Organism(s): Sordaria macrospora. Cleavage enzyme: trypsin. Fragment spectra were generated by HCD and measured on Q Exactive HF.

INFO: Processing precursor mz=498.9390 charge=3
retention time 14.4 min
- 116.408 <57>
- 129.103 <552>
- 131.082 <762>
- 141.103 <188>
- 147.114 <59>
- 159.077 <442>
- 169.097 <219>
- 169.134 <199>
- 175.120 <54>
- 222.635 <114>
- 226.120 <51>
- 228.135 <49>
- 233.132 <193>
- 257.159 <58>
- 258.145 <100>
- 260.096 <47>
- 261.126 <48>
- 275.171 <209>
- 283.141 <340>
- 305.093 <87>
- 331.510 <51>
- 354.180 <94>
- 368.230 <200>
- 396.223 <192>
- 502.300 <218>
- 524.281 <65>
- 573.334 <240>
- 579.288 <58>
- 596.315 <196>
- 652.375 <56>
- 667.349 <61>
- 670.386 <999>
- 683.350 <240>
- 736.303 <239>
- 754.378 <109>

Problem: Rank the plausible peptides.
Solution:
1. SAGGKPANAAPAGGIQK | 99%

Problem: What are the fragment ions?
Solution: y1-H2O = 129.103 | a2 = 131.082 | internal PA-CO = 141.103 | y1 = 147.114 | b2 = 159.077 | internal PA = 169.097 | internal PAG = 226.120 | internal GGI = 228.135 | y2-H2O = 257.159 | y2-NH3 = 258.145 | y2 = 275.171 | internal PAN = 283.141 | internal PANA = 354.180 | internal PAGGI = 396.223 | y5 = 502.300 | internal PAGGIQ = 524.281 | y6 = 573.334 | y7 = 670.386 | b8 = 683.350 | b9 = 754.378